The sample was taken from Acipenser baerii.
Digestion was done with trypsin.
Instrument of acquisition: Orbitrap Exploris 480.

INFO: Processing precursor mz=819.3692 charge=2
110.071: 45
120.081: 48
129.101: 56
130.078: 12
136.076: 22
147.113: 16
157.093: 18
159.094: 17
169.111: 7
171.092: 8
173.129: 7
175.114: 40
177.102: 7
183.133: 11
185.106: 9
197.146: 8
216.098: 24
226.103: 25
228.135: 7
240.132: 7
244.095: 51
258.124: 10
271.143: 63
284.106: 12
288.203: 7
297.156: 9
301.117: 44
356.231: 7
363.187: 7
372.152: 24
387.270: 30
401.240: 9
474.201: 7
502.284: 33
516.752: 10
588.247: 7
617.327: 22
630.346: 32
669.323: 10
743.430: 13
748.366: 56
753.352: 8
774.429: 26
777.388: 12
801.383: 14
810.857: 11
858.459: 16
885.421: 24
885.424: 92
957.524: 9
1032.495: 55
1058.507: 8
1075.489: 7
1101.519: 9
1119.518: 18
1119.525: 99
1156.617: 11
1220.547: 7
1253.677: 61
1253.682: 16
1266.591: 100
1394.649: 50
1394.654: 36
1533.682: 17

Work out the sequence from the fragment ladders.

The neutral mass is 1636.724 Da for the 2+ precursor at m/z 819.3692.

y ladder as read from the C-terminus, with water plus a proton (19.018) as the base:
y2 288.203: +269.185 = possibly L/I + R (order not shown)
y3 387.270: +99.067 = V
y5 617.327: +230.057 = perhaps D + D
y6 748.366: +131.039 = M
y7 885.424: +137.058 = H
y8 1032.495: +147.071 = F
y9 1119.525: +87.030 = S
y10 1266.591: +147.066 = F
y ion 1394.654: +128.063 = possibly Q, or A + G (order not shown)
MH+ minus the last y ion: 243.08 = possibly D + Q, or E + N (order not shown)

In the b series, reading runs from the N-terminus and begins at a proton (1.007):
b2 244.095: +243.088 = possibly D + Q, or E + N, or G + W (order not shown)
b3 301.117: +57.022 = G
b4 372.152: +71.035 = A

Reading, N- to C-terminus: [243.088]GAFSFHM[230.057]V[269.185] (unresolved stretches are given as masses).

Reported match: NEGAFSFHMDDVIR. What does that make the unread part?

243.088: NE, 243.086 by calculation
230.057: DD, 230.054 by calculation
269.185: IR, 269.185 by calculation
Whole peptide: calculated 1636.730 Da, measured 1636.724.

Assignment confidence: almost certain
Identified fragments: imm H at 110.071; imm F at 120.081; a_2 at 216.098; b_2 at 244.095; y_2 at 288.203; b_3 at 301.117; b_4 at 372.152; y_3 at 387.270; y_8++ at 516.752; b_6-H2O at 588.247; y_5 at 617.327; y_11++ at 669.323; y_6 at 748.366; y_13-H2O++ at 753.352; precursor-NH3++ at 810.857; y_7 at 885.424; y_8 at 1032.495; y_9-H2O at 1101.519; y_9 at 1119.525; y_10 at 1266.591; y_12 at 1394.654